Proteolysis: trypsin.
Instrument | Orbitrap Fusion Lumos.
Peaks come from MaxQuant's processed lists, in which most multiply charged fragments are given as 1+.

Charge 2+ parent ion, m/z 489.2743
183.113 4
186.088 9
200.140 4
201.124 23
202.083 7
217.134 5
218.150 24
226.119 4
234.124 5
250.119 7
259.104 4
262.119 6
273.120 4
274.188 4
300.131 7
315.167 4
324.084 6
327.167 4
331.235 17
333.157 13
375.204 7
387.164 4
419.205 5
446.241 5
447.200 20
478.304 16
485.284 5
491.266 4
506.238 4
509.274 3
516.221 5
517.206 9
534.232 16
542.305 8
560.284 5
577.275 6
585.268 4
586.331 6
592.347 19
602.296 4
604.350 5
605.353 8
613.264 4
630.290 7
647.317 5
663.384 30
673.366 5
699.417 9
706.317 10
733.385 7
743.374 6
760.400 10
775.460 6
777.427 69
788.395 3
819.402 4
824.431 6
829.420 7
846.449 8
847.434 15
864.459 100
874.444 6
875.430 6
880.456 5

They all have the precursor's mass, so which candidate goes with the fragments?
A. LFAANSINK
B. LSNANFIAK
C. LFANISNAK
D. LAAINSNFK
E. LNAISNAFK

Candidate B. Tally of matched b and y ions: 1 for A, 11 for B, 4 for C, 1 for D and 1 for E.

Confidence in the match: 99%
Peak identities:
b2-H2O: 183.113
internal NA: 186.088
y2-H2O: 200.140
b2: 201.124
internal SN: 202.083
y2: 218.150
internal NF-CO: 234.124
internal NF: 262.119
internal SNA: 273.120
internal NAN: 300.131
b3: 315.167
y3: 331.235
internal ANF: 333.157
internal NFI: 375.204
internal SNAN: 387.164
internal ANFI: 446.241
internal NANF: 447.200
y4: 478.304
y5: 592.347
b6-NH3: 630.290
b6: 647.317
y6: 663.384
b7-NH3: 743.374
b7: 760.400
y7: 777.427
y8-H2O: 846.449
y8-NH3: 847.434
y8: 864.459